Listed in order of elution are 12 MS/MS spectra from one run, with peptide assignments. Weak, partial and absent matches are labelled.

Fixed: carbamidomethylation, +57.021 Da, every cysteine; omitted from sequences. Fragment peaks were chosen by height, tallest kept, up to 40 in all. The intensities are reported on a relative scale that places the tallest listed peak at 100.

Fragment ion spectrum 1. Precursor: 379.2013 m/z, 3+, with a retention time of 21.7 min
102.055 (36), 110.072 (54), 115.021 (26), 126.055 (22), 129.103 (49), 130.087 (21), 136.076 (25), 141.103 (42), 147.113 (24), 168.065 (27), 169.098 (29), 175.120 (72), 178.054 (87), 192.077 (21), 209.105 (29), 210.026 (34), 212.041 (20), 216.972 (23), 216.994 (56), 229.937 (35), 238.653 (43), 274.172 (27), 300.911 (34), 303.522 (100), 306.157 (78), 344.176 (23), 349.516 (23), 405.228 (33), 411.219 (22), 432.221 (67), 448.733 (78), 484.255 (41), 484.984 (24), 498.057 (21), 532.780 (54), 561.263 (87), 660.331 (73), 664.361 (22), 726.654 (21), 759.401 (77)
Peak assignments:
- y1+, 175.12
- y3+, 432.22
- y4+, 561.26
- y5+, 660.33
- y6+, 759.40
- y7++, 448.73
- y8++, 484.26
- y9++, 532.78
- b2+, 169.10
- a2+, 141.10
- AH internal, 209.11
- PAH internal, 306.16
- PAHV internal, 405.23
- imm(E), 102.06
- imm(H), 110.07
Shortlist:
1. APAHVVEQER [0.99]
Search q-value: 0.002; Observed mass: 1134.582 Da

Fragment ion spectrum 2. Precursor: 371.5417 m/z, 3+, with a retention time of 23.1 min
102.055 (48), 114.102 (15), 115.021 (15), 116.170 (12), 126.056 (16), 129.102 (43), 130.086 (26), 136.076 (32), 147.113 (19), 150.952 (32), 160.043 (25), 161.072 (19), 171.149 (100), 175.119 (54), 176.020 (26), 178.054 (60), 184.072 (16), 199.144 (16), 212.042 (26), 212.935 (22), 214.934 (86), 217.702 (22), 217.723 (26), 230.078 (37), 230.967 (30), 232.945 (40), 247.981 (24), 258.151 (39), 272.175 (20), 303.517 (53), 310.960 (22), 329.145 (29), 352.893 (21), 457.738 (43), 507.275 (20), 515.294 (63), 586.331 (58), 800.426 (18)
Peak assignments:
- y1+, 175.12
- y4+, 515.29
- y4++, 258.15
- y5+, 586.33
- y7+, 800.43
- y8++, 457.74
- y9++, 507.28
- b2+, 199.14
- a2+, 171.15
- VND internal, 329.15
Shortlist:
1. VVNDVAPKDR [0.95]
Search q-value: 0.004; Observed mass: 1111.603 Da

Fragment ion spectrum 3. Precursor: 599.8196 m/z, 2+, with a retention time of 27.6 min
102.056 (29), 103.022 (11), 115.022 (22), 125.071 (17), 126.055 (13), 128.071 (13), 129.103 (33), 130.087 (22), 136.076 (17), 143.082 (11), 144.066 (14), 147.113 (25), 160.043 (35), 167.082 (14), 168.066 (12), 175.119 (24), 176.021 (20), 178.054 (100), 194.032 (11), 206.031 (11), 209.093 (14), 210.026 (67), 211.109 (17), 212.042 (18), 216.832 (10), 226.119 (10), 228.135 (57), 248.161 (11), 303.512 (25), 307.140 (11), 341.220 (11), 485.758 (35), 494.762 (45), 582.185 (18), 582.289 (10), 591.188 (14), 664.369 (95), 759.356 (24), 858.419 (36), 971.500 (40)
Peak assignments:
- y1+, 175.12
- y7+, 759.36
- y8+, 858.42
- y9+, 971.50
- b2+, 228.14
- b3+, 341.22
- b2-NH3+, 211.11
Shortlist:
1. VQIVNNNNGAR [0.80]
Observed mass: 1197.625 Da

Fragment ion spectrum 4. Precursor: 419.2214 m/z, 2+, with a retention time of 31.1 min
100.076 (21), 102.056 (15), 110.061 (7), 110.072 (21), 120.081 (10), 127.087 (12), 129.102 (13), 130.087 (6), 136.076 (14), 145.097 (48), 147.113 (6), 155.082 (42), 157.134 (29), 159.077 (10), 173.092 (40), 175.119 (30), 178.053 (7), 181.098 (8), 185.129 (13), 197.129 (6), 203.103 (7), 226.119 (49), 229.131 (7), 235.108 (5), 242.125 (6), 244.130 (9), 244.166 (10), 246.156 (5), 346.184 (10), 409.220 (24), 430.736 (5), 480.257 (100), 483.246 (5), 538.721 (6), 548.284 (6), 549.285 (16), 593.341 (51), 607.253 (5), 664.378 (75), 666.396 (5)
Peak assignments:
- y1+, 175.12
- b5+, 549.29
- imm(Y), 136.08
Shortlist:
1. TYRGANR [0.35]
Observed mass: 836.428 Da

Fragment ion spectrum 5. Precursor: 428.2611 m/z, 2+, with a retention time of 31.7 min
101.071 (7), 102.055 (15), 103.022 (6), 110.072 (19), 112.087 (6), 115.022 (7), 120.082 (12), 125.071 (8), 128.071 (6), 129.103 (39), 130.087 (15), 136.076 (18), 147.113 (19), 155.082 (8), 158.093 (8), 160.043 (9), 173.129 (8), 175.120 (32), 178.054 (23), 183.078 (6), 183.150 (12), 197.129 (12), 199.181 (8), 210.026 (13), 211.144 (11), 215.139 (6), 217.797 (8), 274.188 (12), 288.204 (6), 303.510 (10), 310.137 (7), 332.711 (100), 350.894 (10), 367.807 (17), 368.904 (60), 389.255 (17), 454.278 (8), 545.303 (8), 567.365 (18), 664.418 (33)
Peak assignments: none made
Shortlist: not identified
Observed mass: 854.508 Da

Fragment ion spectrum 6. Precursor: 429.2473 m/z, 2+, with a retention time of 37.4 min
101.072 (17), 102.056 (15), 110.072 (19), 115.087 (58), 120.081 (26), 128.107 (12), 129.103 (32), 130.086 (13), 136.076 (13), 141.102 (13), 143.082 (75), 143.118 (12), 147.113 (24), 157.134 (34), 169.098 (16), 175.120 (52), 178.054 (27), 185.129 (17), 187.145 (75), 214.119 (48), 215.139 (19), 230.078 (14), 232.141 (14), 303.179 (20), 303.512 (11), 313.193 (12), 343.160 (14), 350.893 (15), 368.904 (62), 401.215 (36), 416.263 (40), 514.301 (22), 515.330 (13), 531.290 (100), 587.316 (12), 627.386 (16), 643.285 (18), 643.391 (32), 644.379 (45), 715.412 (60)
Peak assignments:
- y1+, 175.12
- y2+, 232.14
- y3+, 303.18
- y4+, 416.26
- y5+, 531.29
- y6+, 644.38
- y7+, 715.41
- b2+, 143.08
- b3+, 214.12
- a2+, 115.09
- AI-CO internal, 157.13
- AI internal, 185.13
Shortlist:
1. AAAIDLAGR [0.98]
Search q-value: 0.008; Observed mass: 856.480 Da

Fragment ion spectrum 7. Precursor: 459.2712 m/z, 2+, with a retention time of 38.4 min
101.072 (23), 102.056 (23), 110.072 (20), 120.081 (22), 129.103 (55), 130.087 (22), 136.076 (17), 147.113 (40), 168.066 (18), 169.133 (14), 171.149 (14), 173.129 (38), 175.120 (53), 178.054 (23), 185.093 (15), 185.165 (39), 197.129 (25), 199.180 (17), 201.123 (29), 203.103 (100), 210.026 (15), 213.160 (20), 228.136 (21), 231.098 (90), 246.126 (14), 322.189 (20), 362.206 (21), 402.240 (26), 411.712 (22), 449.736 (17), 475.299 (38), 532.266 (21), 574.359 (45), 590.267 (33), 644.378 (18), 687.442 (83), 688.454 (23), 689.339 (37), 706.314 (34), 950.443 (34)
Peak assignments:
- y1+, 147.11
- y3+, 362.21
- y5+, 574.36
- y6+, 687.44
- b2+, 231.10
- y1-H2O+, 129.10
- y1-NH3+, 130.09
- a2+, 203.10
- imm(E), 102.06
Shortlist:
1. TELVLNTK [0.70]
Observed mass: 916.528 Da

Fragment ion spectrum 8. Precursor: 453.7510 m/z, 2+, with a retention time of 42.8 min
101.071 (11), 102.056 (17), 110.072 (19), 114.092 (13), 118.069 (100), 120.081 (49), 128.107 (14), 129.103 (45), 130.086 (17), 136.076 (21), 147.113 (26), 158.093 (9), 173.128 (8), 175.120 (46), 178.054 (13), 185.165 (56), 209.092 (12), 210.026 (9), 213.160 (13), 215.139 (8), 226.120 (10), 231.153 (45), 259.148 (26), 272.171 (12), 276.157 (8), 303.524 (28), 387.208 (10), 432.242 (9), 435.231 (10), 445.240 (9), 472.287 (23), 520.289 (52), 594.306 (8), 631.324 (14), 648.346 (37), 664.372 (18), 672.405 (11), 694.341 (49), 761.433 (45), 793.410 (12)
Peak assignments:
- y1+, 147.11
- y2+, 276.16
- y4+, 432.24
- y6+, 694.34
- y7+, 793.41
- b2+, 213.16
- y1-H2O+, 129.10
- y1-NH3+, 130.09
- a2+, 185.17
- precursor-NH3++, 445.24
- imm(E), 102.06
- imm(F), 120.08
Shortlist:
1. LVFDGVEK [0.90]
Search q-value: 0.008; Observed mass: 905.487 Da

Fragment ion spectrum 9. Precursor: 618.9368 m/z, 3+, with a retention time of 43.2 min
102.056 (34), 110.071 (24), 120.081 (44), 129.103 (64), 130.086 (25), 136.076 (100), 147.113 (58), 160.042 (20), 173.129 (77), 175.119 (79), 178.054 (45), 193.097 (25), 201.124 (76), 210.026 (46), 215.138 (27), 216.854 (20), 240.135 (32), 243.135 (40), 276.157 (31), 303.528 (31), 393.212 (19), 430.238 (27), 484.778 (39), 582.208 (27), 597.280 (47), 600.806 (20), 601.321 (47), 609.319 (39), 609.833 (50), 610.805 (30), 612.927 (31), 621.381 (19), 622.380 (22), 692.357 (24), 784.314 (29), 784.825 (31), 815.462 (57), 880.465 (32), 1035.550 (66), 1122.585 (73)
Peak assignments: none made
Shortlist: unidentified
Observed mass: 1853.789 Da

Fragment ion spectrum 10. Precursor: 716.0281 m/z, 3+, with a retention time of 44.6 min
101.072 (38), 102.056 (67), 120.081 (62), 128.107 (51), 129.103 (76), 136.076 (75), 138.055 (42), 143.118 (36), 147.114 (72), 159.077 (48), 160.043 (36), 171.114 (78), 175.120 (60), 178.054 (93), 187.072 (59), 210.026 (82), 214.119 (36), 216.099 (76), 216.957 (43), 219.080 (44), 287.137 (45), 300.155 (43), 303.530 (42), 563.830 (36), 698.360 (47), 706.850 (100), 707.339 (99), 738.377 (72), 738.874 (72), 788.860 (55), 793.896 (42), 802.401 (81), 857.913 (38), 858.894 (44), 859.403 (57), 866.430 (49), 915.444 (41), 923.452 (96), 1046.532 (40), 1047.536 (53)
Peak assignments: none made
Shortlist: unknown
Observed mass: 2145.062 Da

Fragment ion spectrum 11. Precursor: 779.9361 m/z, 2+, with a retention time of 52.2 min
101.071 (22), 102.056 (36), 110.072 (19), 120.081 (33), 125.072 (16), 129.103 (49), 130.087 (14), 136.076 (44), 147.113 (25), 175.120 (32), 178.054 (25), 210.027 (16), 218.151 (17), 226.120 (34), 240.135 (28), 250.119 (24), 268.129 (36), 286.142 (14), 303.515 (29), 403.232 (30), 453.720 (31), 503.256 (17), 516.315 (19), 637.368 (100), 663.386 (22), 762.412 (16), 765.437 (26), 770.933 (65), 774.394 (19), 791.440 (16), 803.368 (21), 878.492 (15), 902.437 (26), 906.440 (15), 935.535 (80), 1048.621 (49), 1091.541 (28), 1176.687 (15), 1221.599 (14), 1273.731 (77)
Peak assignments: none made
Shortlist: unknown
Observed mass: 1557.858 Da

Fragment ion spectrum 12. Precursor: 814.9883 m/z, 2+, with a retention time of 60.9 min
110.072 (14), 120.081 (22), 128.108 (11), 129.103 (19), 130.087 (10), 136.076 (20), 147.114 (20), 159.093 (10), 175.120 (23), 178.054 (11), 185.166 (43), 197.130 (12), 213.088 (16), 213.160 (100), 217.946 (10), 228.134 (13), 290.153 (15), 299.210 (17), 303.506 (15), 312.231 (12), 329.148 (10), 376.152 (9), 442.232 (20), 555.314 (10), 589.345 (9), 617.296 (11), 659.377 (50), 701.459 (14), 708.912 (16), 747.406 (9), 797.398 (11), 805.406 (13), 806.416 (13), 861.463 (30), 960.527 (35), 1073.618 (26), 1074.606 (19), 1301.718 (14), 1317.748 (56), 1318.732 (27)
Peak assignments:
- y1+, 147.11
- y7+, 701.46
- y12+, 1317.75
- y12++, 659.38
- y13++, 708.91
- b2+, 213.16
- b3+, 312.23
- y1-H2O+, 129.10
- y1-NH3+, 130.09
- y3-H2O+, 299.21
- a2+, 185.17
- VP internal, 197.13
- PD internal, 213.09
- PDY internal, 376.15
- PDYQL internal, 617.30
- imm(Y), 136.08
Shortlist:
1. VIVPDYQLSLAIGIK [0.85]
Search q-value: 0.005; Observed mass: 1627.962 Da

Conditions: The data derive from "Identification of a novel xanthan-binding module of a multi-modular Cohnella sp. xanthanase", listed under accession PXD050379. This sample is of Cohnella sp. origin. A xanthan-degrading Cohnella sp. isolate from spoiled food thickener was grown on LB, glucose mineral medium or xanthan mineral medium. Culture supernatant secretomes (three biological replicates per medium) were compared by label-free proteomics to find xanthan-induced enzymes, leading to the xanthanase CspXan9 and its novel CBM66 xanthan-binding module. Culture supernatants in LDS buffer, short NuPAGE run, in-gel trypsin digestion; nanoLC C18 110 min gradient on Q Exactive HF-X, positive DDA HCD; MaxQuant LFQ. Cleavage enzyme: trypsin. Fragmentation = HCD.